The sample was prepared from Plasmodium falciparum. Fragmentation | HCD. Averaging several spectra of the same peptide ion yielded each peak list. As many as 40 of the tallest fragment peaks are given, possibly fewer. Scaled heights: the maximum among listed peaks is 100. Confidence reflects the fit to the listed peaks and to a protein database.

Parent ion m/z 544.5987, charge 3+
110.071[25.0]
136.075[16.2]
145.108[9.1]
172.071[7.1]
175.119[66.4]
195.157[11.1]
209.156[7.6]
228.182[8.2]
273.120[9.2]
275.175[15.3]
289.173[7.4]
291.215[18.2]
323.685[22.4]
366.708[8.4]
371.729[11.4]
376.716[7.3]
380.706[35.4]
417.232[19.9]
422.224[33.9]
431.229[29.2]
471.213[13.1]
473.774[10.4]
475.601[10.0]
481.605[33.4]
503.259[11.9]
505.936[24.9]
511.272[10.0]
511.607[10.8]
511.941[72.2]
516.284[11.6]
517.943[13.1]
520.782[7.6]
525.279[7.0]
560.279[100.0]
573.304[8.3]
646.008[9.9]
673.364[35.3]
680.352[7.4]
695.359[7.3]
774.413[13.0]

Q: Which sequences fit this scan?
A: [iTRAQ4plex]-K[iTRAQ4plex]C[Carbamidomethyl]S[Phospho]NTLGNVDR
Est. probability: 99%
Other possibilities: nothing close

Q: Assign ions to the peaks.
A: 560.279 (y5), 511.941 (prec-98(3+)), 175.119 (y1), 380.706 (b4-98(2+)), 673.364 (y6), 431.229 (b5-98(2+)), 323.685 (b3-98(2+)), 471.213 (b5-18(2+)), 774.413 (y7), 503.259 (y4), 516.284 (b7-98(2+)), 273.120 (y2-17), 145.108 (tag ion), 573.304 (b8-98(2+)), 209.156 (b1(2+)), 289.173 (b2(2+)), 680.352 (b10-98(2+)), 172.071 (int. GN)

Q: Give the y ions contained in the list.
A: y1, y4, y5, y6 and y7.

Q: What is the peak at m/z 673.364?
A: The signal at m/z 673.364 corresponds to y6, namely the last 6 residues (LGNVDR), charge 1+.

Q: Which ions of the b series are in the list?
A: b1 and b2.